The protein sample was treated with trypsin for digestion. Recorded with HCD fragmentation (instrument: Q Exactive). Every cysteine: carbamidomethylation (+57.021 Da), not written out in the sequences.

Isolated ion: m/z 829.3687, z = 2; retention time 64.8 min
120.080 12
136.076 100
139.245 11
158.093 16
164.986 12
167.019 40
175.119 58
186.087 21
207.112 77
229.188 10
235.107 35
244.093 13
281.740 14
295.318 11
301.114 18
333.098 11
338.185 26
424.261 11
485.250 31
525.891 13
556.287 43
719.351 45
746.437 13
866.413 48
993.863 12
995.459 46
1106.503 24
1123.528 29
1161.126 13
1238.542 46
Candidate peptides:
1) AYGQDQEFYAFYR (secure, 99%)
Mods: none
Elemental formula: C78H100N18O23
Theoretical neutral mass: 1656.7209 Da
Error: +1.2 ppm
Intensity explained: 80%
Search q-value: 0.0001
Measured neutral mass: 1656.723 Da
Ions assigned:
mz,ion
120.080,immonium F
136.076,immonium Y
158.093,y(1)-NH3+
175.119,y(1)+
186.087,internal GQ
207.112,a(2)+
235.107,b(2)+
244.093,internal QD
301.114,internal GQD
338.185,y(2)+
485.250,y(3)+
556.287,y(4)+
719.351,y(5)+
866.413,y(6)+
995.459,y(7)+
1106.503,y(8)-NH3+
1123.528,y(8)+
1238.542,y(9)+